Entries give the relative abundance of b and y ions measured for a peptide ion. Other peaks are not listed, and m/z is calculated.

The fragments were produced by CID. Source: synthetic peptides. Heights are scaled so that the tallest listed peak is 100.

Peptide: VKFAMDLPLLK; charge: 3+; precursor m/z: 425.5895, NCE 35
147.11	3	y1
228.17	6	b2
235.67	33	y4 2+
260.20	3	y2
289.16	11	b5 2+
292.21	8	y5 2+
346.68	19	b6 2+
349.73	6	y6 2+
373.28	6	y3
375.24	2	b3
403.22	17	b7 2+
415.25	5	y7 2+
446.28	3	b4
451.74	2	b8 2+
470.33	100	y4
508.29	2	b9 2+
524.30	12	y9 2+
564.83	2	b10 2+
577.32	6	b5
583.42	12	y5
588.35	20	y10 2+
692.34	22	b6
698.44	30	y6
805.43	12	b7
829.49	2	y7

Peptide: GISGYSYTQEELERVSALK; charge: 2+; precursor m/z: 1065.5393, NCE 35
331.23	5	y3
418.27	13	y4
478.23	5	b5
517.33	9	y5
522.81	1	y9 2+
565.26	2	b6
587.33	1	y10 2+
651.36	2	y11 2+
673.44	34	y6
701.88	5	y12 2+
728.33	5	b7
783.41	12	y13 2+
802.48	23	y7
807.38	5	b14 2+
826.93	36	y14 2+
829.37	8	b8
856.91	4	b15 2+
900.43	6	b16 2+
908.46	18	y15 2+
915.56	39	y8
935.94	13	b17 2+
936.97	31	y16 2+
957.43	18	b9
980.49	100	y17 2+
992.49	8	b18 2+
1037.03	7	y18 2+
1044.60	38	y9
1086.47	4	b10
1173.65	36	y10
1215.52	6	b11
1301.71	29	y11
1328.60	4	b12
1402.75	60	y12
1457.64	5	b13
1565.82	24	y13
1613.74	15	b14
1652.85	32	y14
1712.81	23	b15
1799.84	12	b16
1815.91	3	y15
1870.88	17	b17
1872.93	3	y16
1959.97	2	y17
1983.97	11	b18

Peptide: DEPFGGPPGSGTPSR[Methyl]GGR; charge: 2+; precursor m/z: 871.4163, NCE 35
570.30	3	y12 2+
627.32	4	y14 2+
643.36	1	y6
700.86	4	y15 2+
727.34	4	b15 2+
749.38	72	y16 2+
784.36	2	b17 2+
813.90	100	y17 2+
854.37	3	b9

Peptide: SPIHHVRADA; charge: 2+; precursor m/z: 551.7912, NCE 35
276.12	2	y3
298.18	8	b3
334.68	8	y6 2+
403.21	92	y7 2+
414.24	25	b7 2+
432.22	20	y4
435.24	25	b4
449.75	11	b8 2+
459.75	47	y8 2+
507.27	100	b9 2+
508.28	30	y9 2+
531.29	43	y5
572.29	11	b5
668.35	87	y6
671.36	15	b6
805.41	59	y7
827.46	2	b7
918.49	10	y8

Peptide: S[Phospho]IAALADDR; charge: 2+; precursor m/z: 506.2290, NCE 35
175.12	6	y1
281.09	15	b2
290.15	9	y2
352.13	47	b3
366.19	5	y7 2+
405.17	35	y3
422.73	9	y8 2+
423.16	39	b4
476.21	100	y4
536.25	25	b5
589.29	69	y5
607.29	4	b6
660.33	50	y6
722.31	4	b7
731.37	39	y7
837.34	2	b8

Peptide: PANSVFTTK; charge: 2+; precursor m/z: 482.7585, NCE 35
147.11	3	y1
169.10	19	b2
248.16	5	y2
283.14	15	b3
349.21	10	y3
370.17	7	b4
398.71	2	y7 2+
434.23	4	y8 2+
469.24	6	b5
496.28	22	y4
595.34	16	y5
616.31	4	b6
682.38	27	y6
717.36	2	b7
796.42	100	y7
818.40	3	b8
867.46	38	y8

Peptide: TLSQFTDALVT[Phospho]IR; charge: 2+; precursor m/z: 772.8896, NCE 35
288.20	13	y2
302.17	2	b3
376.71	2	y6 2+
430.23	7	b4
434.22	1	y7 2+
469.22	42	y3
558.28	3	y9 2+
568.29	26	y4
577.30	13	b5
622.31	15	y10 2+
665.82	24	y11 2+
678.35	100	b6
681.37	25	y5
722.37	8	y12 2+
752.41	23	y6
793.37	6	b7
864.41	6	b8
867.43	18	y7
968.48	24	y8
977.49	6	b9
1076.56	22	b10
1115.55	20	y9
1243.61	2	y10
1257.58	1	b11
1330.64	6	y11
1370.66	8	b12

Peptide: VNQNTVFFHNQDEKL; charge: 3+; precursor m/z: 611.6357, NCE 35
214.12	6	b2
342.18	3	b3
389.24	12	y3
442.22	6	y7 2+
515.75	12	y8 2+
557.27	3	b5
589.29	27	y9 2+
638.82	24	y10 2+
689.34	27	y11 2+
722.83	18	b12 2+
746.37	58	y6
787.36	6	b13 2+
803.40	6	b7
810.39	100	y13 2+
851.40	6	b14 2+
867.42	42	y14 2+

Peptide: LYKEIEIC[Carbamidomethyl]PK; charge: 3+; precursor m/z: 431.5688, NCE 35
244.17	9	y2
259.14	6	y4 2+
277.15	12	b2
323.67	2	y5 2+
324.19	5	b5 2+
380.21	5	y6 2+
388.71	24	b6 2+
404.20	17	y3
405.25	4	b3
508.78	85	y8 2+
517.28	53	y4
534.29	5	b4
590.31	100	y9 2+
646.32	20	y5
647.38	13	b5
759.41	2	y6
776.42	8	b6
888.45	6	y7
889.50	4	b7

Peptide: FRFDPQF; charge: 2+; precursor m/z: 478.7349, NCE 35
166.09	35	y1
294.14	2	y2
304.18	4	b2
332.17	3	b5 2+
391.20	31	y3
396.20	93	b6 2+
405.20	2	y6 2+
451.25	7	b3
566.27	44	b4
653.29	3	y5
663.32	4	b5
791.38	100	b6

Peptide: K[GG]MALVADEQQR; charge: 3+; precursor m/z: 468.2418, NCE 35
152.09	2	y2 2+
175.12	12	y1
187.60	8	b2 2+
216.12	3	y3 2+
279.66	1	b4 2+
280.64	6	y4 2+
303.18	29	y2
329.19	30	b5 2+
338.16	48	y5 2+
364.71	100	b6 2+
374.19	70	b2
422.22	29	b7 2+
423.21	19	y7 2+
431.24	40	y3
445.22	7	b3
486.74	30	b8 2+
515.27	5	y9 2+
550.77	29	b9 2+
558.31	39	b4
560.28	29	y4
580.79	4	y10 2+
614.80	21	b10 2+
657.38	83	b5
675.31	49	y5
728.41	39	b6
746.34	22	y6
843.44	6	b7
845.41	1	y7

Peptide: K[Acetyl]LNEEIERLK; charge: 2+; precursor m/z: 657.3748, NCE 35
260.20	5	y2
284.20	24	b2
398.24	21	b3
416.30	37	y3
449.73	1	b7 2+
458.76	1	y7 2+
515.78	22	y8 2+
527.28	20	b4
527.78	53	b8 2+
545.34	36	y4
572.32	13	y9 2+
584.32	6	b9 2+
769.41	16	b6
787.47	43	y6
898.45	14	b7
916.51	30	y7
1030.55	100	y8
1054.55	22	b8
1143.64	10	y9
1167.64	34	b9